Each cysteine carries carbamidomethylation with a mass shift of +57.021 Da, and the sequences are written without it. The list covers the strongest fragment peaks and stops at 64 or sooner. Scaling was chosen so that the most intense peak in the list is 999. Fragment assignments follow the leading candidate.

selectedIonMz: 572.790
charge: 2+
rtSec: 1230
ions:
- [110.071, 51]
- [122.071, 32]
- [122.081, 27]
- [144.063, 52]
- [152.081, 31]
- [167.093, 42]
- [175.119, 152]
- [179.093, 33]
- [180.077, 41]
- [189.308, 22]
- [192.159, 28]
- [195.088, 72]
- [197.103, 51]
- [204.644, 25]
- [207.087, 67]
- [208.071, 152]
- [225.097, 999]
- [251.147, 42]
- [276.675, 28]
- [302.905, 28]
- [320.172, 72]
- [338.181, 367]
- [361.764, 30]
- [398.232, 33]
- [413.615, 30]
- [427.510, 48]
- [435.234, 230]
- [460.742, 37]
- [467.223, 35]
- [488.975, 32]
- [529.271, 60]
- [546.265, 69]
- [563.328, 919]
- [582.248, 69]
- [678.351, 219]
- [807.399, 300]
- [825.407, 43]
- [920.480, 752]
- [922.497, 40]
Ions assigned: 175.12: y1, 435.23: y3, 563.33: y4, 678.35: y5, 920.48: y7, 460.74: y7++, 529.27: y8++, 225.10: b2, 338.18: b3, 467.22: b4, 582.25: b5, 807.40: b7, 207.09: b2-H2O, 320.17: b3-H2O, 197.10: a2, 251.15: int. HL, 110.07: immonium H
Putative peptide: SHLEDKPYR
Est. probability: 99%
Calculated mass: 1143.5673 Da | Backbone bonds with an ion: 8 of 8 | Protein: Zinc finger protein 408 (ZNF408, Q9H9D4) | Protein's organism: Homo sapiens | Neutral mass: 1143.565 Da

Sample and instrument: The material is from Homo sapiens. For digestion, trypsin was used. For these spectra the fragmentation method was HCD.